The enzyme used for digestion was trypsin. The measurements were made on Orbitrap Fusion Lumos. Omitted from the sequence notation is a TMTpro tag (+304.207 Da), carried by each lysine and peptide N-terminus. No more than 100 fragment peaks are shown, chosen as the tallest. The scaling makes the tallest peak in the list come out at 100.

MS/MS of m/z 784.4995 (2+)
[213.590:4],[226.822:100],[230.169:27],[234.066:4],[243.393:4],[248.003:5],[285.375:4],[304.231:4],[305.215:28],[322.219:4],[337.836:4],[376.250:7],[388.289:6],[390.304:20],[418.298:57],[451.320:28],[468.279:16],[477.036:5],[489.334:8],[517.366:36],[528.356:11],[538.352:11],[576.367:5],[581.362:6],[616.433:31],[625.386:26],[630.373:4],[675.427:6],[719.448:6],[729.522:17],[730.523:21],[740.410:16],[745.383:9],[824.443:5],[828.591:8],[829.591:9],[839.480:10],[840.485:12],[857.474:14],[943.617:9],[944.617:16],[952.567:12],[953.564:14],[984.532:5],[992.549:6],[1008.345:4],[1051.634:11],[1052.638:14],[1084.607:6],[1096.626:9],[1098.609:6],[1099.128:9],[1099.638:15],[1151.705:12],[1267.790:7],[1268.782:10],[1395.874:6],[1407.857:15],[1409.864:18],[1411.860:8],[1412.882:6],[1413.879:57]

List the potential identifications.
LVVLVDSSK - high, 99%

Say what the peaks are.
m/z 451.320: y1
m/z 538.352: y2
m/z 625.386: y3
m/z 740.410: y4
m/z 839.480: y5
m/z 952.567: y6
m/z 1051.634: y7
m/z 418.298: b1
m/z 517.366: b2
m/z 616.433: b3
m/z 729.522: b4
m/z 828.591: b5
m/z 943.617: b6
m/z 468.279: y6-NH3^2
m/z 390.304: a1
m/z 305.215: whole tag
m/z 953.564: y6+i
m/z 1052.638: y7+i